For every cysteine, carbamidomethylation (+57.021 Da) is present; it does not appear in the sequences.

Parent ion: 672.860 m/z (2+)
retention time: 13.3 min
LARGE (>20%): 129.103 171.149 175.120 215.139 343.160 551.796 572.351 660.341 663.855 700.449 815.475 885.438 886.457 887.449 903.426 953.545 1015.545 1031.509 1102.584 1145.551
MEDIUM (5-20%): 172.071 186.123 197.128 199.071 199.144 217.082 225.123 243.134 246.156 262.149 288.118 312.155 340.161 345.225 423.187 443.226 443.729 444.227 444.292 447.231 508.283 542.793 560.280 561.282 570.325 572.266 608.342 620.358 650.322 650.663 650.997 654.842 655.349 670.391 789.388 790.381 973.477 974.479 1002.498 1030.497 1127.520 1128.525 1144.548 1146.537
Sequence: ELSEADKQVVAR - high, 99%
Formula: C56H97N17O21
Calculated mass: 1343.7045 Da
Explained intensity: 46%
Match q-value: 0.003
Protein: ATP synthase subunit beta (atpD, Q9KNH5)
Location: 389-400
Order taken from the database: E4-A5
Fragment assignments: 171.149 [int VV-CO] | 175.120 [y1] | 199.071 [int SE-H2O] | 199.144 [int VV] | 215.139 [a2] | 217.082 [int SE] | 225.123 [b2-H2O] | 243.134 [b2] | 246.156 [y2] | 288.118 [int SEA] | 312.155 [b3-H2O] | 345.225 [y3] | 443.226 [int ADKQ] | 444.292 [y4] | 508.283 [y9 2+] | 542.793 [y10-H2O 2+] | 551.796 [y10 2+] | 572.351 [y5] | 608.342 [y11 2+] | 663.855 [precursor-H2O 2+] | 700.449 [y6] | 815.475 [y7] | 1015.545 [y9] | 1102.584 [y10]

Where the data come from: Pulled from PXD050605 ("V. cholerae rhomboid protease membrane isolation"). The sample originates from Vibrio cholerae O1 biovar El Tor str. N16961. Peptides were produced with trypsin as the protease. Acquisition was done on Orbitrap Fusion Lumos.